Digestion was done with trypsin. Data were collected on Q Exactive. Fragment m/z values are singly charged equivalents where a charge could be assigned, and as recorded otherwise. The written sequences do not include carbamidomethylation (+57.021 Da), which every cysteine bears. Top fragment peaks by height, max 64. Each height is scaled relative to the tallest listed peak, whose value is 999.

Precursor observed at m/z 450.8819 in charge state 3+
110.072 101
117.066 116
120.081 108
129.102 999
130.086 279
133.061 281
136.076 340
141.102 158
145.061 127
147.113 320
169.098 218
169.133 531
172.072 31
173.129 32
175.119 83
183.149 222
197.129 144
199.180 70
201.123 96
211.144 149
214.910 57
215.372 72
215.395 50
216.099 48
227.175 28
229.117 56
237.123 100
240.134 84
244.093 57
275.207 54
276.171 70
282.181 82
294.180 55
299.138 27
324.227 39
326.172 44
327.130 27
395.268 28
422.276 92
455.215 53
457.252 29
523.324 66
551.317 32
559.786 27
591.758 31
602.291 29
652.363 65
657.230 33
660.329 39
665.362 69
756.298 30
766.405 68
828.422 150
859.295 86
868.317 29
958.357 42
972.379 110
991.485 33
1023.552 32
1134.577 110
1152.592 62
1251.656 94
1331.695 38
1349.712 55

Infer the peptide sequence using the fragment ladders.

The precursor at m/z 450.8819, charge 3+, has a neutral mass of 1349.624 Da.

Reading from the C-terminal end, the y series starts at water plus a proton (19.018):
y1 147.113: +128.095 = K
y2 294.180: +147.067 = F
y3 422.276: +128.096 = K
y4 551.317: +129.041 = E
y5 665.362: +114.045 = N
y6 828.422: +163.060 = Y
y7 991.485: +163.063 = Y
Delta mass, final y ion to intact peptide (MH+): 359.15 = a gap of unknown composition

These steps get as far as (359.15 Da)YYNEKFK, leaving the gaps open.

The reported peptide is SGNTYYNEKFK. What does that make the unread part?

SGNT weighs 359.144, for the gap of 359.15.
Total: 1349.625 Da calculated, 1349.624 Da from the precursor.

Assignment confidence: 99%
Fragment annotation:
mz,ion
129.10,y(1)-H2O
136.08,Y immonium
147.11,y(1)
130.09,y(1)-NH3
828.42,y(6)
145.06,b(2)
117.07,a(2)
120.08,F immonium
422.28,y(3)
276.17,y(2)-H2O
665.36,y(5)
294.18,y(2)
991.49,y(7)
551.32,y(4)